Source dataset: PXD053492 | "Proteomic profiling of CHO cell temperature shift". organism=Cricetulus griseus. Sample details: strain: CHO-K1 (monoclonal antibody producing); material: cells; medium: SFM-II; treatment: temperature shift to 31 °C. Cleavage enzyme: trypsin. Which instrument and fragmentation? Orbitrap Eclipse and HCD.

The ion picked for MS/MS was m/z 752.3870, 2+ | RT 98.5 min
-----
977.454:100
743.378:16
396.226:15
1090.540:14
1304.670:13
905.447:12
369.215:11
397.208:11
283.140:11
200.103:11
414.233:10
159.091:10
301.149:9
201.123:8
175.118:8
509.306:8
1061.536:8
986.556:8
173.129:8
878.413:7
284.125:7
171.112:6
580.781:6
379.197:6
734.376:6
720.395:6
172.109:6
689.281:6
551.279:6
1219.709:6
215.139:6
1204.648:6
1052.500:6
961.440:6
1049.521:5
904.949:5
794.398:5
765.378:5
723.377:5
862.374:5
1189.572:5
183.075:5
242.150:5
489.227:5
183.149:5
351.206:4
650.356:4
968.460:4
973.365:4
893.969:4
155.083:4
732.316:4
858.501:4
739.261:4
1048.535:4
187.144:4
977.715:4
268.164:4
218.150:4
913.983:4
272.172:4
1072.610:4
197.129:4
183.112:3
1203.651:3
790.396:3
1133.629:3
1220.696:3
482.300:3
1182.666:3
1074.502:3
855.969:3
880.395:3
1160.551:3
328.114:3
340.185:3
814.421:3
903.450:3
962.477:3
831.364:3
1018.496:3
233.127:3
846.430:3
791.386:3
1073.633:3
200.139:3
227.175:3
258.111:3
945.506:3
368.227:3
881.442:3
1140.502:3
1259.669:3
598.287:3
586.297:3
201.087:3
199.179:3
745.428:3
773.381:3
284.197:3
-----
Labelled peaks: 172.11 [a(2)], 183.08 [b(2)-NH3], 187.14 [int. TL-CO], 197.13 [int. TL-H2O], 199.18 [int. LI-CO], 200.10 [b(2)], 200.14 [y(2)-H2O], 201.12 [y(2)-NH3], 215.14 [int. TL], 218.15 [y(2)], 227.18 [int. LI], 283.14 [b(3)-H2O], 284.13 [b(3)-NH3], 301.15 [b(3)], 328.11 [int. PDD], 396.23 [b(4)-H2O], 397.21 [b(4)-NH3], 414.23 [b(4)], 489.23 [y(9)²⁺], 509.31 [b(5)-H2O], 551.28 [y(5)], 650.36 [y(6)], 689.28 [int. PDDVFD], 743.38 [p-H2O²⁺], 765.38 [y(7)], 880.40 [y(8)], 977.45 [y(9)], 1090.54 [y(10)], 1304.67 [y(12)]
Peptide call: QATLIPDDVFDAAK - 99%
Modifications: none
Molecular formula: C67H106N16O23
Mass error: -1.5 ppm
Cleavages seen: 9 of 13
Measured neutral mass: 1502.759 Da
Stretches of unproven order: Q1-A2, F10-A12, A13-K14